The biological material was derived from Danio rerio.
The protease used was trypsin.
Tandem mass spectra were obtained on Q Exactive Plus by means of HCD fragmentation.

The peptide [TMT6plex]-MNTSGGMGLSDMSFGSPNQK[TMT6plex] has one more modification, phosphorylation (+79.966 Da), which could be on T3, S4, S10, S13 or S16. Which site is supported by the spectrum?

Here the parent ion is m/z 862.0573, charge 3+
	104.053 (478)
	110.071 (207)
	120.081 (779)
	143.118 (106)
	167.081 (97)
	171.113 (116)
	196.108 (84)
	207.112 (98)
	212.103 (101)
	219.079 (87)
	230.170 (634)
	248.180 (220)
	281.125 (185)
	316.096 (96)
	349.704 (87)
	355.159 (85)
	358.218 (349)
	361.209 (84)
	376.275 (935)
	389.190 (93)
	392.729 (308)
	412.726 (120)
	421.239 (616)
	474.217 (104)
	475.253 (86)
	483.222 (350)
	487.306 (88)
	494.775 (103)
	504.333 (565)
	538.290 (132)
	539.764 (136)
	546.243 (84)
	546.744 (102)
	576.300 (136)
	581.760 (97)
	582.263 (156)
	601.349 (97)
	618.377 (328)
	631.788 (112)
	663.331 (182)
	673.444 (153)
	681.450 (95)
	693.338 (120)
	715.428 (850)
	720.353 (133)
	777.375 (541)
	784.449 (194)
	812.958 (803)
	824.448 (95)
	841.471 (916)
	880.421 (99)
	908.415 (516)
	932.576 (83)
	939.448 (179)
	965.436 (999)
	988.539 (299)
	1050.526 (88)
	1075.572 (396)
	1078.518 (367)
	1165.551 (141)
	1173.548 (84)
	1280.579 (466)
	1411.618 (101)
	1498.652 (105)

Fits S16, not S13: y6 at 939.448 and b13 at 1498.652. y6 at 939.448, b10 at 1165.551 and b11 at 1280.579 can be matched with the modification on S16, but not with it on S10. What is seen for b6 at 777.375, b7 at 908.415 and b8 at 965.436 fits S16 and does not fit S4. It is on S16, making the peptide [TMT6plex]-MNTSGGMGLSDMSFGS[Phospho]PNQK[TMT6plex].

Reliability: 99%
What each peak is:
104.053,Imm-M
120.081,Imm-F
143.118,internal-GL-CO
171.113,internal-GL
212.103,internal-PN
219.079,internal-MS
230.170,tag ion
349.704,y4-NH3++
358.218,y4++
361.209,b1
376.275,y1
392.729,y5-H3PO4++
421.239,y6-H3PO4++
475.253,b2
487.306,y2-NH3
494.775,y7-H3PO4++
504.333,y2
538.290,y8-H3PO4++
576.300,b3
601.349,y3-NH3
618.377,y3
663.331,b4
715.428,y4
720.353,b5
777.375,b6
784.449,y5-H3PO4
841.471,y6-H3PO4
880.421,a7
908.415,b7
939.448,y6
965.436,b8
988.539,y7-H3PO4
1050.526,a9
1075.572,y8-H3PO4
1078.518,b9
1165.551,b10
1173.548,y8
1280.579,b11
1411.618,b12
1498.652,b13